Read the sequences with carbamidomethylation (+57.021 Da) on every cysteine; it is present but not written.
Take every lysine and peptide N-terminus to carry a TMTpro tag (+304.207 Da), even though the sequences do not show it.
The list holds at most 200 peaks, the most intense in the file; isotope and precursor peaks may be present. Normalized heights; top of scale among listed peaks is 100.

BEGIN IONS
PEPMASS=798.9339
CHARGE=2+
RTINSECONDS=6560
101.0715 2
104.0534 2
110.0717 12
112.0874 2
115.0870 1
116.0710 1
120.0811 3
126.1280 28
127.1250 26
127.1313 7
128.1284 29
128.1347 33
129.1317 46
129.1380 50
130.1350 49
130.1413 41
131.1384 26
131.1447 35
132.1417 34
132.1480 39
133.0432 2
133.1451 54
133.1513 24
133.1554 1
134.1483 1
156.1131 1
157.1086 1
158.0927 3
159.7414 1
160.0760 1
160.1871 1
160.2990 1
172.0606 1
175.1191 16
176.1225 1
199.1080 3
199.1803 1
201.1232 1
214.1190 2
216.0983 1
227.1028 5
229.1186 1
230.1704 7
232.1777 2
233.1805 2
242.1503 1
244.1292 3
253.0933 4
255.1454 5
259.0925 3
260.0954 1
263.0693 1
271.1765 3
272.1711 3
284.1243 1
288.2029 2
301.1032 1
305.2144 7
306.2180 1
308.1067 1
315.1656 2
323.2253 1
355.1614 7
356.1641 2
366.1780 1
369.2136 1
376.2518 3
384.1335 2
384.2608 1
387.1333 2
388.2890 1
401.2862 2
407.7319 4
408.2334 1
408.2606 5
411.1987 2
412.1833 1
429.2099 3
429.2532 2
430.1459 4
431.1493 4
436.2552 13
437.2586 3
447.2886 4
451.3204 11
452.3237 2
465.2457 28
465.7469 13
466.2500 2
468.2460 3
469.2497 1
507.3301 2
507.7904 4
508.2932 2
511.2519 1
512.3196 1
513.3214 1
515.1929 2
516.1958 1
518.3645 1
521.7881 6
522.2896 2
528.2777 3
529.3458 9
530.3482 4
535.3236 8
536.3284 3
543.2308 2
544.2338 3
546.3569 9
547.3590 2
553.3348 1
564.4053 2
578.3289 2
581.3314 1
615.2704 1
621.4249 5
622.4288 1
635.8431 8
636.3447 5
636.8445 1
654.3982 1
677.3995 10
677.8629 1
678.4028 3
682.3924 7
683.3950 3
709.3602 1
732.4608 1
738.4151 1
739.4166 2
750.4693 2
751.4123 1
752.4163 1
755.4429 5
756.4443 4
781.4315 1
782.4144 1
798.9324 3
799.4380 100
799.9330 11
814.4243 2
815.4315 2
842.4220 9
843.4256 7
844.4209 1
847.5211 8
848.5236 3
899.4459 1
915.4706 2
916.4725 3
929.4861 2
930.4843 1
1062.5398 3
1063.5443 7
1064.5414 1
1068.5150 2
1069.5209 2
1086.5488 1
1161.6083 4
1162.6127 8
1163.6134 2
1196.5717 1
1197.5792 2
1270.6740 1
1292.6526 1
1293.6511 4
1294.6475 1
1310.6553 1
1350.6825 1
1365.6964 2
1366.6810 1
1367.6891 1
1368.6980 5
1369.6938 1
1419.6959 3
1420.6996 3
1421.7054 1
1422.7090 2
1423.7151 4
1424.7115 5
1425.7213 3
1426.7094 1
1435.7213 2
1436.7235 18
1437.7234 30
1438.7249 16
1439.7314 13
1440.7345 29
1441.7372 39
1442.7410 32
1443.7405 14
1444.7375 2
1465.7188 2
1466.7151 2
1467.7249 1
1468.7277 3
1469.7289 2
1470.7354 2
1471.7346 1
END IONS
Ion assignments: y1 +R = 175.12 | y2 +L = 288.20 | y3 +L = 401.29 | y4 +Q = 529.35 | y6 +PE = 755.44 | y7 +C = 915.47 | y8 +F = 1062.54 | y9 +V = 1161.61 | b1 +M = 436.26 | b2 +V = 535.32 | b3 +F = 682.39 | b4 +C = 842.42 | b6 +PE = 1068.52 | b7 +Q = 1196.57 | y1-H2O = 157.11 | y1-NH3 = 158.09 | y2-NH3 = 271.18 | y3-NH3 = 384.26 | y4-NH3 = 512.32 | y6-NH3 = 738.42 | a1 = 408.26 | a2 = 507.33 | a3 = 654.40 | a4 = 814.42 | prec 2+ = 798.93 | internal-PEQ = 355.16 | internal-CPE = 387.13 | internal-PEQL = 468.25 | internal-CPEQ = 515.19 | internal-PEQLL = 581.33 | imm(Q) = 101.07 | imm(M) = 104.05 | imm(R-NH3) = 112.09 | imm(F) = 120.08 | imm(C(cam)) = 133.04 | intact tag = 305.21 | reporter ion = 126.13 | reporter ion = 127.13 | reporter ion = 127.13 | reporter ion = 128.13 | reporter ion = 128.13 | reporter ion = 129.13 | reporter ion = 129.14 | reporter ion = 130.14 | reporter ion = 130.14 | reporter ion = 131.14 | reporter ion = 131.14 | reporter ion = 132.14 | reporter ion = 132.15 | reporter ion = 133.15 | reporter ion = 133.15 | reporter ion = 133.16 | reporter ion = 134.15 | y1 M+1 = 176.12 | intact tag M+1 = 306.22 | internal-PEQ M+1 = 356.16 | b1 M+1 = 437.26 | internal-PEQL M+1 = 469.25 | internal-CPEQ M+1 = 516.20 | y4 M+1 = 530.35 | b2 M+1 = 536.33 | b3 M+1 = 683.40 | y6 M+1 = 756.44 | a4 M+1 = 815.43 | b4 M+1 = 843.43 | b6 M+1 = 1069.52
Ranked matches:
- MVFCPEQLLR	0.99
PTMs: only the fixed ones
Formula: C65[13C]7H118N16[15N]2O18S2
Theoretical neutral mass: 1595.8488 Da
Mass error: +2.8 ppm
Intensity explained: 52%
Peptide ends: one end was not made by the enzyme

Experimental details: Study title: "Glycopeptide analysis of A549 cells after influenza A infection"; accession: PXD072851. The sample: organism: Homo sapiens; influenza A virus; strain: A549; material: cells; fraction: F13. The protease here was trypsin. Which fragmentation method? HCD.